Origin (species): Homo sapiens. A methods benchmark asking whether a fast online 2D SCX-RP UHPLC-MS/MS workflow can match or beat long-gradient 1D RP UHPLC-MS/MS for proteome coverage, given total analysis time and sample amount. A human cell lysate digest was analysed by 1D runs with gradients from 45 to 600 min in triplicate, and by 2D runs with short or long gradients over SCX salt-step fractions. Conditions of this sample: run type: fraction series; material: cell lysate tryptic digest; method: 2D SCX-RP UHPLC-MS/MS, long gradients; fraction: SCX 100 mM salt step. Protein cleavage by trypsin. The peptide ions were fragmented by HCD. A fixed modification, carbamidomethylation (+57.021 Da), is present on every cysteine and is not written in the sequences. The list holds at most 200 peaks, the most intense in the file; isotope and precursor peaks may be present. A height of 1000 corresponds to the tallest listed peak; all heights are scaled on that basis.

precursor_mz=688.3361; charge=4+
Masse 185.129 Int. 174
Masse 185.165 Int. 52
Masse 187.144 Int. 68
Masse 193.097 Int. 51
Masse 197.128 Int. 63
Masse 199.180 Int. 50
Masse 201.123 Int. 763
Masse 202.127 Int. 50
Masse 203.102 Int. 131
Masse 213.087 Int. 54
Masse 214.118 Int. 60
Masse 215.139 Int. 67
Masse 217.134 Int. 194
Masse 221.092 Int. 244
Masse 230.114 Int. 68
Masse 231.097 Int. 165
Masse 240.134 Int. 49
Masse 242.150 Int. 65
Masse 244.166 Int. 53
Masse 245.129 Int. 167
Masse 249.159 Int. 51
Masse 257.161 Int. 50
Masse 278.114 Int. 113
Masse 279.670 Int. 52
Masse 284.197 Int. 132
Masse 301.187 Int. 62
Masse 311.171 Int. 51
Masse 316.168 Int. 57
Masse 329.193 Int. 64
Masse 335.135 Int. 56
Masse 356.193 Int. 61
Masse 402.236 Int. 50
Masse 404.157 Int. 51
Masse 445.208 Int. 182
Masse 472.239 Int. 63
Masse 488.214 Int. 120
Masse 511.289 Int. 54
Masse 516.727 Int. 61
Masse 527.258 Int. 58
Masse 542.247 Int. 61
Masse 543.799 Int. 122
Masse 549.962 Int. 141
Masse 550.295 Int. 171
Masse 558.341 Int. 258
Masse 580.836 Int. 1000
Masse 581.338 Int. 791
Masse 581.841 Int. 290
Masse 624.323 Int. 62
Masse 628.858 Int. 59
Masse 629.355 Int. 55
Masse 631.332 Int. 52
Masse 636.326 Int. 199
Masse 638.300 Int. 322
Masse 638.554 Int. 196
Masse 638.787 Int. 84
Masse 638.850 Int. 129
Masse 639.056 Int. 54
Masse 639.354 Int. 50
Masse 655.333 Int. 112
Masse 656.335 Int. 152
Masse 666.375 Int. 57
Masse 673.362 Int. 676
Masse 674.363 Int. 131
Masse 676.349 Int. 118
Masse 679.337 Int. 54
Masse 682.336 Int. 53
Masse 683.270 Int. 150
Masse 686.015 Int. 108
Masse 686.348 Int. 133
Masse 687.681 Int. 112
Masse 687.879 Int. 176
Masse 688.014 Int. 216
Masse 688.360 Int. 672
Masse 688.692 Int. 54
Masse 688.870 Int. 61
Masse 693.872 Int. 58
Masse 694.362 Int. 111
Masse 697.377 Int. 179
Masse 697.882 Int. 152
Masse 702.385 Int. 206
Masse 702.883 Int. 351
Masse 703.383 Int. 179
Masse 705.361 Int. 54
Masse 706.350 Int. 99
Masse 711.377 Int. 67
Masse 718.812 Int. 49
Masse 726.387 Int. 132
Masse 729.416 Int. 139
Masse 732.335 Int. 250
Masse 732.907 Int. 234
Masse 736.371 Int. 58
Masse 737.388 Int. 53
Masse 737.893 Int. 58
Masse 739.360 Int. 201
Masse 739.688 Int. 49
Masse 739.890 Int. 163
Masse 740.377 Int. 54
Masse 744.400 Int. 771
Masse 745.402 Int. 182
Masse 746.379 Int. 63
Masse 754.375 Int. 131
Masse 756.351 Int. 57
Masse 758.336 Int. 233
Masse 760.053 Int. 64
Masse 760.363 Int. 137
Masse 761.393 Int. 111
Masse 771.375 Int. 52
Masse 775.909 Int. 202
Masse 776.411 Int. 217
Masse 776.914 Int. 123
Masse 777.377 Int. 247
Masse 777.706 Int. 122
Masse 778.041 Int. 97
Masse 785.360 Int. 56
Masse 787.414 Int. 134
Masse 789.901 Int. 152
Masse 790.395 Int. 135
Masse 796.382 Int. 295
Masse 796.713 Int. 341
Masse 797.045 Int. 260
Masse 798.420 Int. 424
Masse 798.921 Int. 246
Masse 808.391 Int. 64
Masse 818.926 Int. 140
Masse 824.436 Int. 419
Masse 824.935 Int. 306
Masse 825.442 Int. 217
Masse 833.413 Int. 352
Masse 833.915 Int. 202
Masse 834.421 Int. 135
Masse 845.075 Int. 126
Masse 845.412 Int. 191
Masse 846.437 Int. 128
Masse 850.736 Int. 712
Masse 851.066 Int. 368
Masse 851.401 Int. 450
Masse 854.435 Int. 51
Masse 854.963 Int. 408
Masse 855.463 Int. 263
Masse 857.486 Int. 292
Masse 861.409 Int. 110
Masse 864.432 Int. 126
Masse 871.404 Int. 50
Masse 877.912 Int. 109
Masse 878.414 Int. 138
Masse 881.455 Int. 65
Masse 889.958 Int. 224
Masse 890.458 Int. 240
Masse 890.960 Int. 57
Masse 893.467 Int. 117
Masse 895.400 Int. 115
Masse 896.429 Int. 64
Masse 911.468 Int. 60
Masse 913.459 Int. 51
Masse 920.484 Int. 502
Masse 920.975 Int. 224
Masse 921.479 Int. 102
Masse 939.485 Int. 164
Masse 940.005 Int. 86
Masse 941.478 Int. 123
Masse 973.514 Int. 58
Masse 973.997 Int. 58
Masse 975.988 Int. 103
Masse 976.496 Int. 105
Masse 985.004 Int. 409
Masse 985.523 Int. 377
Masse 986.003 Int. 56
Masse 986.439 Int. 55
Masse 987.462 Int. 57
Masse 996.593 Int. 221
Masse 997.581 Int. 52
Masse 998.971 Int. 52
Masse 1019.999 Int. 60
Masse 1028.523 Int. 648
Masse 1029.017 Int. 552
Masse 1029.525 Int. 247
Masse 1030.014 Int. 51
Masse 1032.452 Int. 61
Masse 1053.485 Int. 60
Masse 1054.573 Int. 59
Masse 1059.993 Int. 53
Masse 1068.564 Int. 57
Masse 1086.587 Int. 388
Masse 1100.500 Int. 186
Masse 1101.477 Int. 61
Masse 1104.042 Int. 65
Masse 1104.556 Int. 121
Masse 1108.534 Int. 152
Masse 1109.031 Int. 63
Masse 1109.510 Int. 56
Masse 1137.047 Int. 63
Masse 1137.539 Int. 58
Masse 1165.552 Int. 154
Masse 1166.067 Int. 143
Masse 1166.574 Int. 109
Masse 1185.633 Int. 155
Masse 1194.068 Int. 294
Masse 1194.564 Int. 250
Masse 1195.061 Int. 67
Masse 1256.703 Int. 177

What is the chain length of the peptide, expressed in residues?
The peptide is 26 residues long.

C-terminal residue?
Lysine [K].

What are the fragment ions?
744.400 y7, 201.123 b2, 850.736 y24+++, 673.362 y6, 1028.523 y19++, 1029.017 y19++ isotope, 920.484 y17++, 851.401 y24+++ 2nd isotope, 798.420 y15++, 985.004 y18++, 854.963 y16++, 1086.587 y10, 851.066 y24+++ isotope, 796.713 y23+++ isotope, 638.300 y24++++, 796.382 y23+++, 1194.068 y23++, 857.486 y8, 855.463 y16++ isotope, 797.045 y23+++ 2nd isotope, 558.341 y5, 1194.564 y23++ isotope, 1029.525 y19++ 2nd isotope, 777.377 y22+++, 798.921 y15++ isotope, 221.092 internal YG, 732.907 y14++, 739.360 y20+++, 638.554 y24++++ isotope, 745.402 y7 isotope, 697.377 y13++, 1256.703 y12, 185.129 internal LA, 1165.552 y22++, 697.882 y13++ isotope, 1108.534 y20++, 789.901 y15-NH3++, 656.335 y6-NH3, 790.395 y15-NH3++ isotope, 686.348 y19+++ isotope, 726.387 y7-H2O, 674.363 y6 isotope, 543.799 y10++, 777.706 y22+++ isotope, 278.114 internal YGG, 686.015 y19+++, 778.041 y22+++ 2nd isotope, 230.114 internal TQ, 1195.061 y23++ 2nd isotope, 242.150 internal QL, 1109.031 y20++ isotope, 1137.047 y21++, 301.187 y3, 1019.999 y19-NH3++, 628.858 y12++, 316.168 internal LMA, 335.135 internal YGGG, 629.355 y12++ isotope, 279.670 y5++, 193.097 internal YG-CO, 402.236 y4, 202.127 b2 isotope

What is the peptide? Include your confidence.
TVYGGGCSEMLMAHAVTQLAN[Deamidated]RTPGK (99%)